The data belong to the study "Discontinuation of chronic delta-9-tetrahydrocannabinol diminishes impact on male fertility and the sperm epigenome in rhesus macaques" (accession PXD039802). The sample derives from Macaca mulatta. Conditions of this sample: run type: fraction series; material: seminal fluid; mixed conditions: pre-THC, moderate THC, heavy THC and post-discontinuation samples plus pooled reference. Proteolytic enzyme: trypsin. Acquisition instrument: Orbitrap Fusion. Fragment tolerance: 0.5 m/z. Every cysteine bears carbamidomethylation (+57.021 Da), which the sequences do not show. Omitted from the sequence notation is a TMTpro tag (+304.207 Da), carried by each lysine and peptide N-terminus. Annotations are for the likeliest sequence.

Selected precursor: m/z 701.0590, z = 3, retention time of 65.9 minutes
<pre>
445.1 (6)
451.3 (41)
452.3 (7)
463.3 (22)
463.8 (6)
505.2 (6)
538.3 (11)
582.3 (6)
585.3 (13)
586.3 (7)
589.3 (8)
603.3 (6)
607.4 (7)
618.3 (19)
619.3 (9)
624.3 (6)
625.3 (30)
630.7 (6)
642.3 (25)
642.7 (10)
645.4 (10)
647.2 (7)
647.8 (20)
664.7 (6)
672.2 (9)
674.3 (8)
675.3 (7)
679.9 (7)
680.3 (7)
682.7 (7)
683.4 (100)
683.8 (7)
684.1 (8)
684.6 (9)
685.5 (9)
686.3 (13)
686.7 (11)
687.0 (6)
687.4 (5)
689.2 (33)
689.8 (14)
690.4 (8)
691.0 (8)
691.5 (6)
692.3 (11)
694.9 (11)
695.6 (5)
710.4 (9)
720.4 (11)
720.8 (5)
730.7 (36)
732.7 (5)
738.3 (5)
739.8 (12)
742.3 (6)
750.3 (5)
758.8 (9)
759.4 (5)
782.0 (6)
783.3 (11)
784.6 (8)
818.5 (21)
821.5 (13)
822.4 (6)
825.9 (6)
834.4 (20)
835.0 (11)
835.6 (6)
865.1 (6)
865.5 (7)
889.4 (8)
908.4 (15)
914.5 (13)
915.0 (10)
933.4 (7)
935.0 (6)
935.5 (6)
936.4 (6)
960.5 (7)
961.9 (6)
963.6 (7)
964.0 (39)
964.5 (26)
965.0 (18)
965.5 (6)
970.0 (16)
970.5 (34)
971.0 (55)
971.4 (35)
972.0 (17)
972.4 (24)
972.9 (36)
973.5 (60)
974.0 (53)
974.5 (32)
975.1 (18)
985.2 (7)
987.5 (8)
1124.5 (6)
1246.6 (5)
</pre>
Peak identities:
m/z 585.3: y5
m/z 463.3: y8^2
m/z 642.3: y12^2
m/z 834.4: y16^2
m/z 505.2: b2
m/z 618.3: b3
m/z 689.2: b4
m/z 818.5: b5
m/z 889.4: b6
m/z 960.5: b7
m/z 758.8: b12^2
m/z 914.5: b15^2
m/z 964.0: b16^2
m/z 821.5: y7-17
m/z 586.3: y5 13C
m/z 619.3: b3 13C
m/z 822.4: y7-17 13C
Hits: {"EALAEAASESPRPTLVR": "firm"}
Modifications: only the fixed ones
Theoretical neutral mass: 2100.1500 Da
Precursor mass error: +2.5 ppm
Intensity explained: 19%
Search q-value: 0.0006
Residues the ladder does not order: S8-E9, S10-R12, P13-L15